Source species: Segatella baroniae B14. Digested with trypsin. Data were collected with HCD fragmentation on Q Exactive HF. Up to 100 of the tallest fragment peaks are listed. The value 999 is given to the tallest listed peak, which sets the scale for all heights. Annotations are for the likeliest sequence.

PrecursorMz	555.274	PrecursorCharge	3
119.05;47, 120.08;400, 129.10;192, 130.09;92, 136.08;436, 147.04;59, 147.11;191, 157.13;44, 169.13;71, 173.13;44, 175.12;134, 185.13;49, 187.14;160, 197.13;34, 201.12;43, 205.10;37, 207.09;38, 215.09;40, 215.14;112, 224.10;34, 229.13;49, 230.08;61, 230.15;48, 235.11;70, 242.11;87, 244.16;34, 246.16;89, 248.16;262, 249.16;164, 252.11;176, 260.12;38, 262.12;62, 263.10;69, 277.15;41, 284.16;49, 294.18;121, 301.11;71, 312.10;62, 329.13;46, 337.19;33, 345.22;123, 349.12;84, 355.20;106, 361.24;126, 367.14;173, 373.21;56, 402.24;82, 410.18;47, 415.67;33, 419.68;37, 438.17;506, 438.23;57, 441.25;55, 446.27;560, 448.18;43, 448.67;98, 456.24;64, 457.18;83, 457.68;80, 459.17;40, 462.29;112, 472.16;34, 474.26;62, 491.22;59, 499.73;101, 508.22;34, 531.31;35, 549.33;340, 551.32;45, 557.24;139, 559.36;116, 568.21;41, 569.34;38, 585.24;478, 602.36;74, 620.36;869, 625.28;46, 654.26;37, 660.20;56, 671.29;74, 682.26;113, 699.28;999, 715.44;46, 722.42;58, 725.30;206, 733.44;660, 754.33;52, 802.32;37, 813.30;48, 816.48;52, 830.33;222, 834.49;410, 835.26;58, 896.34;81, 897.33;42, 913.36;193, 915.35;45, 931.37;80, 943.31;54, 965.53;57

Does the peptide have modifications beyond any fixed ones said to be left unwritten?
Negative.

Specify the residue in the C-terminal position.
That is lysine (K).

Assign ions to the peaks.
m/z 147.11: y1
m/z 248.16: y2
m/z 361.24: y3
m/z 462.29: y4
m/z 549.33: y5
m/z 620.36: y6
m/z 733.44: y7
m/z 834.49: y8
m/z 965.53: y9
m/z 252.11: b2
m/z 367.14: b3
m/z 438.17: b4
m/z 585.24: b5
m/z 699.28: b6
m/z 830.33: b7
m/z 415.67: b7^2
m/z 931.37: b8
m/z 129.10: y1-H2O
m/z 130.09: y1-NH3
m/z 230.15: y2-H2O
m/z 531.31: y5-H2O
m/z 602.36: y6-H2O
m/z 715.44: y7-H2O
m/z 816.48: y8-H2O
m/z 349.12: b3-H2O
m/z 568.21: b5-NH3
m/z 682.26: b6-NH3
m/z 813.30: b7-NH3
m/z 913.36: b8-H2O
m/z 457.18: b8-H2O^2
m/z 457.68: b8-NH3^2
m/z 410.18: a4
m/z 557.24: a5
m/z 671.29: a6
m/z 802.32: a7
m/z 157.13: internal LA-CO
m/z 185.13: internal LA
m/z 187.14: internal TL-CO
m/z 197.13: internal TL-H2O
m/z 215.14: internal TL
m/z 230.08: internal ND
m/z 242.11: internal AST-H2O
m/z 260.12: internal AST
m/z 262.12: internal FN
m/z 301.11: internal NDA
m/z 373.21: internal TLAS
m/z 120.08: Imm-F

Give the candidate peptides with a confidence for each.
HNDAFNMTLASTLTK
ID confidence: 99%

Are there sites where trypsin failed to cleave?
None present.